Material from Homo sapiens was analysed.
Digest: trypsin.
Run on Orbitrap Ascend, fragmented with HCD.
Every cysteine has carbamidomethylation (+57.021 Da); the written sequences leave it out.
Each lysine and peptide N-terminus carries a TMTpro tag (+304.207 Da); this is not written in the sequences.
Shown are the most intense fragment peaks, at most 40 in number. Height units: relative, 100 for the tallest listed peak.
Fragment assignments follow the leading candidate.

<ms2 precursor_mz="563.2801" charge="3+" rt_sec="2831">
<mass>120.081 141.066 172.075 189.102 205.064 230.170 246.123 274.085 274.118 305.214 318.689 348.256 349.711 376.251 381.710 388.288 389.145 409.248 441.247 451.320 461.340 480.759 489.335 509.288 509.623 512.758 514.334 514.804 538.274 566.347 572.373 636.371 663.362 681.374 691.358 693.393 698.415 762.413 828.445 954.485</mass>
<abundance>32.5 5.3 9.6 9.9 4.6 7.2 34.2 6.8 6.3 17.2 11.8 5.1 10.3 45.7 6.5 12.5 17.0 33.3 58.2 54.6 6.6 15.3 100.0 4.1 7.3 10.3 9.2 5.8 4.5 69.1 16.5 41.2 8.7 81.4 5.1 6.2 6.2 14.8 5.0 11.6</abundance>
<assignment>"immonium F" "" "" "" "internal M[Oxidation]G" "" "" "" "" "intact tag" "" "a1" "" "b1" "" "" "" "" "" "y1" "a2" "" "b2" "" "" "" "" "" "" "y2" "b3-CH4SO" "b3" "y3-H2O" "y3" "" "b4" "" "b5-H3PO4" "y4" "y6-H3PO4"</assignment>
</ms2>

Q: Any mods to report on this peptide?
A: Yes, the peptide bears oxidation on M3 and phosphorylation on S5.

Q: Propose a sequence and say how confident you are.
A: ALM[Oxidation]GS[Phospho]FDDK, 99%

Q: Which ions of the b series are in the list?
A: b1, b2, b3 and b4.

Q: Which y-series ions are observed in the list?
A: y1, y2, y3 and y4.

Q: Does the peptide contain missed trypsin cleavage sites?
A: Zero.